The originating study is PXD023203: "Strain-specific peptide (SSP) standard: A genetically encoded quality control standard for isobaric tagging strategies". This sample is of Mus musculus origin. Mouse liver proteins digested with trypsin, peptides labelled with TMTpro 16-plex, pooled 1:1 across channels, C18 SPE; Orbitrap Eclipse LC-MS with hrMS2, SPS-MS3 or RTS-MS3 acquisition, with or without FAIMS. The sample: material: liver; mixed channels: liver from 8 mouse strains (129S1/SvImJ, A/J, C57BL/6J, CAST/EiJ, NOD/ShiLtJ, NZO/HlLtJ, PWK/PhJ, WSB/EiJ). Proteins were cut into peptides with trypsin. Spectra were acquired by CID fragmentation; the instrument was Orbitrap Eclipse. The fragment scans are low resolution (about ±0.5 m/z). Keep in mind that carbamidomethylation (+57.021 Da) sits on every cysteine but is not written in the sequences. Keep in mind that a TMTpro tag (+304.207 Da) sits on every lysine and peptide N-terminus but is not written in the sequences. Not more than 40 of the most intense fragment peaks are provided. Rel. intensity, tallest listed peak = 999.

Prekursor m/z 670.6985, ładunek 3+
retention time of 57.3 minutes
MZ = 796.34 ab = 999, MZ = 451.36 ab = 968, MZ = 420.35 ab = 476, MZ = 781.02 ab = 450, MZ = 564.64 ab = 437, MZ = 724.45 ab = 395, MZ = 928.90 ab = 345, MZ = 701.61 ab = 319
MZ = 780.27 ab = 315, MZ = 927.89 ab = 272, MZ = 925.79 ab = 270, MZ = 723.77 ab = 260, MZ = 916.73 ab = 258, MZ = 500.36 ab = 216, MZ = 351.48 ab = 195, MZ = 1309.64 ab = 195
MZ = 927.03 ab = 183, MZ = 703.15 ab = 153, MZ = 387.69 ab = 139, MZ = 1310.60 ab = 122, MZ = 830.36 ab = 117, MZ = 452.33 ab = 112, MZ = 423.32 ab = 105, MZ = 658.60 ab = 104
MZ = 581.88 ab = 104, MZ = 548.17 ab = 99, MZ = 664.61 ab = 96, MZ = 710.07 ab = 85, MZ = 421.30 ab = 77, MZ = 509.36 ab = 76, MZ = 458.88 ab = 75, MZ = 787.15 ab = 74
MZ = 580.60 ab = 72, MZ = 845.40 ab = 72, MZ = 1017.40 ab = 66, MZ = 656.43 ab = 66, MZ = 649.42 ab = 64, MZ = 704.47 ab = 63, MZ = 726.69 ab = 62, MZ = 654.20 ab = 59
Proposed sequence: DPGEAAATYEHIK
Confidence: almost certain
PTMs: only the fixed ones; Error: +1.1 ppm; Intensity explained: 68%; Bond coverage: 8 of 12; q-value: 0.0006; From protein: Dehydrogenase/reductase SDR family member 11 (Dhrs11, Q3U0B3); Position in protein: 213-225; Species: Mus musculus; Measured neutral mass: 2009.074 Da
Fragment matches:
796.34 y12++
451.36 y1
420.35 b1
564.64 y2
701.61 y3
780.27 b12++
723.77 b11++
916.73 b7
500.36 b8-H2O++ or b2-NH3
351.48 y3++
1309.64 b10
1310.60 b10 iso1
830.36 y4
452.33 y1 iso1
423.32 b6++
581.88 b9-H2O++
548.17 y6++
710.07 y10-H2O++
421.30 b1 iso1
509.36 b8++
458.88 b7++
787.15 y12-H2O++
845.40 b6
1017.40 b8